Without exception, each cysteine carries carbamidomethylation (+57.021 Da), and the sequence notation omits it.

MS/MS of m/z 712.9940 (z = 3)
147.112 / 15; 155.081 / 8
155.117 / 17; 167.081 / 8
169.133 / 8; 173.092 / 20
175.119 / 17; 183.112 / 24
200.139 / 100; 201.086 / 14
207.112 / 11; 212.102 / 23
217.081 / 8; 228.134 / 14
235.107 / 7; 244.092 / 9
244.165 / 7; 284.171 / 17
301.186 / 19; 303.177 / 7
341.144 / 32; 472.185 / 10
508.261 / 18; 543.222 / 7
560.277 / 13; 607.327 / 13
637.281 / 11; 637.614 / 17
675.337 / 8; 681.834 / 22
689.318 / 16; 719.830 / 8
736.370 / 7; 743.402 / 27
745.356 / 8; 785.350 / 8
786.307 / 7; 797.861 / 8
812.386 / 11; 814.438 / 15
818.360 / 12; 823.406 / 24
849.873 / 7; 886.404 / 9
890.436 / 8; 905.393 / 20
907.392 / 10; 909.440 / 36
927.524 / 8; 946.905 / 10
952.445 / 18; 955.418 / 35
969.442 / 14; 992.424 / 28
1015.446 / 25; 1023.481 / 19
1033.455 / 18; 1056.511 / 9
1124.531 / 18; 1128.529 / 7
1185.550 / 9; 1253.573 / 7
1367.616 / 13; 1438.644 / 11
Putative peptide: NLPNEMANETAESEVSHHK 0.99
Modifications: none
Elemental formula: C87H137N27O34S
Calculated mass: 2135.9542 Da
Error: +2.8 ppm
Explained intensity: 44%
Bonds covered: 15 of 18
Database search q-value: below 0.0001
From protein: Crystallin beta-gamma domain containing 1a (crybg1a, A0A671W128)
Observed mass: 2135.960 Da
Residues the ladder does not order: N1-L2, P3-N4, S16-H17
Marked peaks: 147.112 y1 | 284.171 y2 | 508.261 y4 | 607.327 y5 | 736.370 y6 | 823.406 y7 | 952.445 y8 | 1023.481 y9 | 1124.531 y10 | 1253.573 y11 | 1367.616 y12 | 1438.644 y13 | 719.830 y13++ | 785.350 y14++ | 849.873 y15++ | 955.418 y17++ | 637.281 y17+++ | 228.134 b2 | 946.905 y17-NH3++ | 200.139 a2 | 341.144 int PNE | 472.185 int PNEM | 543.222 int PNEMA | 637.614 y17+++ 13C

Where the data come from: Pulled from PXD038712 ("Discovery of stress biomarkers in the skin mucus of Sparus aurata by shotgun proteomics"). The sample analysed here came from Sparus aurata. Experimental condition: material: skin mucus; treatment: hypoxia. The digest was prepared with trypsin. MS used: Q Exactive.